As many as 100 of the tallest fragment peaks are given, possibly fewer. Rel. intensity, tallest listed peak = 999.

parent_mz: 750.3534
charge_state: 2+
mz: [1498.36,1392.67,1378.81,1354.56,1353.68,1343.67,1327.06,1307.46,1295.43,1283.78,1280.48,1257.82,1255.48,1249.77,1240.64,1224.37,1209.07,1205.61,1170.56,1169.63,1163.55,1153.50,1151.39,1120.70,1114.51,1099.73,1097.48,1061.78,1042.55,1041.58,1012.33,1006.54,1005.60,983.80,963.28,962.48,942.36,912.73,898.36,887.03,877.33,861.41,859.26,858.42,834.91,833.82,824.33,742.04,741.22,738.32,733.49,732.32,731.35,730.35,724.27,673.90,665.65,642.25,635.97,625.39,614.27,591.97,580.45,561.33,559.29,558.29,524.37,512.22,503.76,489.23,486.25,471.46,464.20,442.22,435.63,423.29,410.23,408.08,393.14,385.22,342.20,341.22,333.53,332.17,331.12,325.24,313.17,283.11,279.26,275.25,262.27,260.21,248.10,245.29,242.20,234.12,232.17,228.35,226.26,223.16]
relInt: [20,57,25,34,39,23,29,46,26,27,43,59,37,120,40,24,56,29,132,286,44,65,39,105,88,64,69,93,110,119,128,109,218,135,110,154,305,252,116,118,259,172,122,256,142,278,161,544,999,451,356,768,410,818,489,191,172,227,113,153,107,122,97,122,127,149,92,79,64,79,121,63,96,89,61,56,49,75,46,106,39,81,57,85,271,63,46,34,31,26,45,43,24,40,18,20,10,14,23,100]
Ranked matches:
* SYEDFKGDVQPSK: 0.99
Theoretical neutral mass: 1498.6940 Da; Mass error: -1.2 ppm; Share of listed intensity explained: 37%; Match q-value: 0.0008; Neutral mass: 1498.692 Da; Peptide ends: one end was not made by the enzyme; Residues whose order the peaks leave open: S1-Y2, E3-D4, G7-D8
Assigned peaks:
  234.12 y2
  331.12 y3
  558.29 y5
  730.35 y7
  858.42 y8
  1005.60 y9
  625.39 y11^2
  642.25 b5
  942.36 b8
  1041.58 b9
  1169.63 b10
  1353.68 b12
  313.17 y3-H2O
  442.22 y4-NH3
  1151.39 b10-H2O
  223.16 a2
  614.27 a5
  741.22 prec-H2O^2
  731.35 y7 13C
  859.26 y8 13C
  1006.54 y9 13C
  1170.56 b10 13C
  1354.56 b12 13C

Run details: Source species: Arabidopsis thaliana. Protease: trypsin. Acquisition was done on LTQ Orbitrap Velos. Fragments were measured at unit resolution, so match them within 0.5 m/z.